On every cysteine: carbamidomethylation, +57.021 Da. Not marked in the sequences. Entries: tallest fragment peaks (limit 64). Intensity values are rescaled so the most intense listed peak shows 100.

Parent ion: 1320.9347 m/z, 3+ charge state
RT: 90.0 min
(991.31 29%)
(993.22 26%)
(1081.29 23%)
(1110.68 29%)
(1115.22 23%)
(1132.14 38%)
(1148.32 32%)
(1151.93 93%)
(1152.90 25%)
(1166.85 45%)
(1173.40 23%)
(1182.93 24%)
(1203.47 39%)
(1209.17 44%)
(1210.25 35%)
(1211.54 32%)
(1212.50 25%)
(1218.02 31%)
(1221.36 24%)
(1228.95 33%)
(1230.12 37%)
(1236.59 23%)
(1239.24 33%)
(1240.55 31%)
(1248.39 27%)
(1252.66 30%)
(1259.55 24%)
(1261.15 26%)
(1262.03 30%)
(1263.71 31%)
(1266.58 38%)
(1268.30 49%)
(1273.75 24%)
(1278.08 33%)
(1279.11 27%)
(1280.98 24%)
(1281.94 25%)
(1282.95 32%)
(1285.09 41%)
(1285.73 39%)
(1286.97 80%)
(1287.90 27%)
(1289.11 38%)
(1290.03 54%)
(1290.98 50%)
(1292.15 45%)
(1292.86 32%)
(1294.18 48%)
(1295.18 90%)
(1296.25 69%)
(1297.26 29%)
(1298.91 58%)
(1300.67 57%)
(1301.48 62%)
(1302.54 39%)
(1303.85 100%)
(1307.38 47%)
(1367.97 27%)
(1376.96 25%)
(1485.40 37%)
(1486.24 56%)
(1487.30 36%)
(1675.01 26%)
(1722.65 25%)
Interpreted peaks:
| m/z | ion |
|---|---|
| 1485.40 | y25^2 |
| 1211.54 | y20^2 |
| 991.31 | b8 |
| 1722.65 | b29^2 or b15-NH3 |
| 1081.29 | y8 |
Call: RSPLTICYPEYTGSNTYEEAAAYIQCQFEDLNR at M+1 (55%); RSPLTICYPEYTGSN(+0.98)TYEEAAAYIQCQFEDLNR (10%); something else (35%)
Deamidation and a 13C precursor both add about 1 Da.
Neutral mass: 3959.782 Da (M+1 peak)

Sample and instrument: Proteolysis was carried out with trypsin. Fragmentation used: CID. Expect fragment mass errors of up to 0.5 m/z.